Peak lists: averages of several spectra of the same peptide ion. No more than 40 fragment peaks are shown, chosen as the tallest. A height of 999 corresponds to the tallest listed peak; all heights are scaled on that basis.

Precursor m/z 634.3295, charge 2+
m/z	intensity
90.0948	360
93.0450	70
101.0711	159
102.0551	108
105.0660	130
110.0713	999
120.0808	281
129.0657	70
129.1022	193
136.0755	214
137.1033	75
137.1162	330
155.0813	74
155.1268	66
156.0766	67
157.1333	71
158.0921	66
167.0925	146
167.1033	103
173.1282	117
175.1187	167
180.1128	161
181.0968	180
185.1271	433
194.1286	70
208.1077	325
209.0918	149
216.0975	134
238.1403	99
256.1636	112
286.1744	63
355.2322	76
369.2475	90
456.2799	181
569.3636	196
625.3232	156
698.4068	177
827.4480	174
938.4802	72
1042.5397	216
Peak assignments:
a(1) 101.0711
immonium E 102.0551
y(1) 185.1271
b(2)-H2O 208.1077
b(2)-NH3 209.0918
y(2) 256.1636
y(3) 369.2475
y(4) 456.2799
y(5) 569.3636
prec-H2O++ 625.3232
y(6) 698.4068
y(7) 827.4480
y(8)-NH3 938.4802
y(9) 1042.5397
Possible identities:
* QPSQEELSIAR[+10.0083]: 99%
Mods: a heavy SILAC label on R11 | Calculated monoisotopic mass: 1266.6443 Da | Protein match: NAD(P)H dehydrogenase (quinone) (wrbA, P0A8G6) | Species: Escherichia coli | Order not fixed by the main ion series: Q1-P2, S3-Q4

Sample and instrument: The sample is from Escherichia coli. The spectra were recorded with HCD fragmentation.